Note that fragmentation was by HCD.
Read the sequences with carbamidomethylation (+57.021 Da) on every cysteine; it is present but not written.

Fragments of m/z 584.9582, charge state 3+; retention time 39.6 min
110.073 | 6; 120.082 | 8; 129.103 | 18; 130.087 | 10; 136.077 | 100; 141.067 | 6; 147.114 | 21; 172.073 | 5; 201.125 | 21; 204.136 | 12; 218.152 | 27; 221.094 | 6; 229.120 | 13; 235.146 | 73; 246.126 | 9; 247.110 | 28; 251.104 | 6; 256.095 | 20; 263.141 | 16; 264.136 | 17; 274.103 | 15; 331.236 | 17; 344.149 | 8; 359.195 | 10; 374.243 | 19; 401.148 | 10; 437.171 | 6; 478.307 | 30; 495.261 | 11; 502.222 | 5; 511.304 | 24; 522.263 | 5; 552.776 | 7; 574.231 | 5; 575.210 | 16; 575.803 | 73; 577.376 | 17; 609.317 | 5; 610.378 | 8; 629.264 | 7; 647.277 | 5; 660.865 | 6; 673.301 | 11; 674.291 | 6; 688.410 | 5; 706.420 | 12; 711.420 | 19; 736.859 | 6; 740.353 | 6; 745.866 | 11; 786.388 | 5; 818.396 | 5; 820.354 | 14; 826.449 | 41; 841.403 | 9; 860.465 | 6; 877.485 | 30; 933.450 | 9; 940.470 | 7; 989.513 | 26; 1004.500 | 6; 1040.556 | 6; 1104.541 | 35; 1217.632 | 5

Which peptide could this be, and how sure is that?
1) VYGTDIDYN[Deamidated]TVHGLGK - confident, 99%

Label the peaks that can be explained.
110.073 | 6 imm H; 120.082 | 8 ?; 129.103 | 18 y1-H2O; 130.087 | 10 y1-NH3; 136.077 | 100 imm Y; 141.067 | 6 ?; 147.114 | 21 y1; 172.073 | 5 ?; 201.125 | 21 int TV; 204.136 | 12 y2; 218.152 | 27 ?; 221.094 | 6 int YG; 229.120 | 13 int DI; 235.146 | 73 a2; 246.126 | 9 ?; 247.110 | 28 ?; 251.104 | 6 ?; 256.095 | 20 ?; 263.141 | 16 b2; 264.136 | 17 ?; 274.103 | 15 ?; 331.236 | 17 ?; 344.149 | 8 int DID; 359.195 | 10 ?; 374.243 | 19 y4; 401.148 | 10 ?; 437.171 | 6 int YGTD; 478.307 | 30 ?; 495.261 | 11 y9++; 502.222 | 5 ?; 511.304 | 24 y5; 522.263 | 5 ?; 552.776 | 7 y10++; 574.231 | 5 ?; 575.210 | 16 ?; 575.803 | 73 ?; 577.376 | 17 ?; 609.317 | 5 y11++; 610.378 | 8 y6; 629.264 | 7 ?; 647.277 | 5 ?; 660.865 | 6 ?; 673.301 | 11 ?; 674.291 | 6 ?; 688.410 | 5 ?; 706.420 | 12 ?; 711.420 | 19 y7; 736.859 | 6 y14-H2O++; 740.353 | 6 ?; 745.866 | 11 y14++; 786.388 | 5 ?; 818.396 | 5 y15-H2O++; 820.354 | 14 ?; 826.449 | 41 y8; 841.403 | 9 ?; 860.465 | 6 ?; 877.485 | 30 ?; 933.450 | 9 ?; 940.470 | 7 ?; 989.513 | 26 y9; 1004.500 | 6 ?; 1040.556 | 6 ?; 1104.541 | 35 y10; 1217.632 | 5 y11

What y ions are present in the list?
y1, y2, y4, y5, y6, y7, y8, y9, y10, y11 and y14.

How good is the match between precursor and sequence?
Using the theoretical m/z of 584.9528, one obtains an error of +9.2 ppm.

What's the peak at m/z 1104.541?
The peak at m/z 1104.541 is the ion y10, which here means the last 10 residues (DYNTVHGLGK), charge 1+.

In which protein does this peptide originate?
tRNA (guanine(10)-N(2))-methyltransferase TRMT11 (TRMT11, Q7Z4G4), residues 240 to 255.